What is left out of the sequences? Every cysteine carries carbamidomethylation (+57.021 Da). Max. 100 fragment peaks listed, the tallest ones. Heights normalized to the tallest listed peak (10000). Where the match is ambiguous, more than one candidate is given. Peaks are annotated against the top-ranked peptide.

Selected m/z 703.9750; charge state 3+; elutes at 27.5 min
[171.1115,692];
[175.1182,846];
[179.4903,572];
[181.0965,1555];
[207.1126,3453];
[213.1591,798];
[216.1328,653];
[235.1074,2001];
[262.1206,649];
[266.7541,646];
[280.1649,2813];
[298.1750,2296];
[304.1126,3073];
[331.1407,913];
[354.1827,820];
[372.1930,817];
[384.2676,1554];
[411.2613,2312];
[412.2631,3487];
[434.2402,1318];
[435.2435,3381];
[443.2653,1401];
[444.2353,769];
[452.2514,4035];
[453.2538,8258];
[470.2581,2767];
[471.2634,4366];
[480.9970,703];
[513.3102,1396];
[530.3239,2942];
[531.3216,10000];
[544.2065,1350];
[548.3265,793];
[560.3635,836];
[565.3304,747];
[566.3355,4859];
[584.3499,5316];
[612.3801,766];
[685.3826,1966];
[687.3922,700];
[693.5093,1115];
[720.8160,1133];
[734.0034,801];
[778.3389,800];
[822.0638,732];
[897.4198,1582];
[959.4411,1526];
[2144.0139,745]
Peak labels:
175.12: y(1)
897.42: y(7)
720.82: y(12)²⁺
235.11: b(2)
207.11: a(2)
Leading candidate: AYSSFNPPM[Oxidation]SDPDRPPCR, uncertain, 60%

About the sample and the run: The material is from Bos taurus. Sample details: material: anterior pituitary; time: 21 weeks of age. The peptides result from digestion with trypsin. Instrument: Q Exactive HF; fragmentation: HCD.